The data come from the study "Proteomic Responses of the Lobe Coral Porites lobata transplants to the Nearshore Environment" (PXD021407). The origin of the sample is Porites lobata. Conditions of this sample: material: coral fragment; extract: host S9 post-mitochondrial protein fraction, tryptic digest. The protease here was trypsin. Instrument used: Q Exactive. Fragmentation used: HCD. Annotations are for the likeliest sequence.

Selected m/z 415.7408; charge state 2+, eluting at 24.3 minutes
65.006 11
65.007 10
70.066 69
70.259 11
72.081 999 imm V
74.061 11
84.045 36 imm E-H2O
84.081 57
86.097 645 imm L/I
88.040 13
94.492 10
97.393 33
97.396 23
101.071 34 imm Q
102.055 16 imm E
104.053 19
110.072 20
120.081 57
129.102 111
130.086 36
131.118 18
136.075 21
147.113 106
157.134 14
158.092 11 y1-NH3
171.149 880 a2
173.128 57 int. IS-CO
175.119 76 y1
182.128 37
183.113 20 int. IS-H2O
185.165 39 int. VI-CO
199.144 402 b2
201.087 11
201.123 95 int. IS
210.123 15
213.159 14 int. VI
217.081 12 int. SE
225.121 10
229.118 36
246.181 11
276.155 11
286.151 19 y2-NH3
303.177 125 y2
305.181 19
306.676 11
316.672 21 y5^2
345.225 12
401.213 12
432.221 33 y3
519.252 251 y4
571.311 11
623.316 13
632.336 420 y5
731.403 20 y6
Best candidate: VVISEQR (99%)
Modifications: none | Molecular formula: C35H63N11O12 | Share of listed intensity explained: 83% | Backbone bonds with an ion: 6 of 6 | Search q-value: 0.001 | Source protein: Lethal giant larvae (PLOB_00004736, A0ABN8NB81) | Protein positions: 1055-1061 | Protein's organism: Porites lobata | Measured neutral mass: 829.467 Da